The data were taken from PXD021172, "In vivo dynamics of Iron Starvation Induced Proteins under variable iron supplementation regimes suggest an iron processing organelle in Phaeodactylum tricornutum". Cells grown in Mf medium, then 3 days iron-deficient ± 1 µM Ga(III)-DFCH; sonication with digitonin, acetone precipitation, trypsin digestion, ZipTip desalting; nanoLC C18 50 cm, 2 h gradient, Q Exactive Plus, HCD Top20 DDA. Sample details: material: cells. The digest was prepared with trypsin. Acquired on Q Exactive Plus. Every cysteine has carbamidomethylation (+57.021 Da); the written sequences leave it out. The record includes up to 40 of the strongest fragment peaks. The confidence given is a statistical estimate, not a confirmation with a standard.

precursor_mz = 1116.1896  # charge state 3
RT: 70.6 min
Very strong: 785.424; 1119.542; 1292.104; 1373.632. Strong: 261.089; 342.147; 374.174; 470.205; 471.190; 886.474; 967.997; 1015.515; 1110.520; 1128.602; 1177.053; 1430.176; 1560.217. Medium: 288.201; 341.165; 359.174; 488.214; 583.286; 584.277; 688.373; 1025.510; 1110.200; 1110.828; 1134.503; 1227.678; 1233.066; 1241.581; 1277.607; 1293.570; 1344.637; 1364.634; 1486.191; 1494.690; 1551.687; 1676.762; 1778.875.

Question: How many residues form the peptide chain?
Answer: It has 29 residues.

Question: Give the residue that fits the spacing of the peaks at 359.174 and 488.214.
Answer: Difference 129.040, in line with glutamate (E) (residue mass 129.043).

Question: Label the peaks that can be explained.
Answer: 688.373 [y7]; 785.424 [y8]; 886.474 [y9]; 1015.515 [y10]; 1128.602 [y11]; 1227.678 [y12]; 1778.875 [y16]; 967.997 [y17++]; 1025.510 [y18++]; 1119.542 [y20++]; 1177.053 [y21++]; 1241.581 [y22++]; 1292.104 [y23++]; 1373.632 [y24++]; 1430.176 [y25++]; 1494.690 [y26++]; 1560.217 [y27++]; 359.174 [b3]; 488.214 [b4]; 1233.066 [y22-NH3++]; 1364.634 [y24-H2O++]; 1486.191 [y26-NH3++]; 341.165 [b3-H2O]; 342.147 [b3-NH3]; 470.205 [b4-H2O]; 471.190 [b4-NH3]; 583.286 [b5-H2O]; 584.277 [b5-NH3]; 1110.520 [parent-NH3+++]; 261.089 [ME internal]; 374.174 [MEL internal]

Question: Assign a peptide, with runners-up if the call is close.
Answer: QVMELYTEDGMDRPFFCVIETPGSGNVVR, confident, 99%

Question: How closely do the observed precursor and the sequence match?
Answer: The theoretical m/z is 1116.1895, which gives an error of 0.0 ppm.

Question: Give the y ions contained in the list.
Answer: y7, y8, y9, y10, y11, y12, y16, y17, y18, y20, y21, y22, y23, y24, y25, y26 and y27.

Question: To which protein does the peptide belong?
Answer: Uncharacterized protein (PTTT1_LOCUS37588, A0A8J9X4X0), residues 193 to 221.

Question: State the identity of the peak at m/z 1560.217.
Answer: The peak at m/z 1560.217 belongs to y27++, i.e. the last 27 residues (MELYTEDGMDRPFFCVIETPGSGNVVR), charge 2+.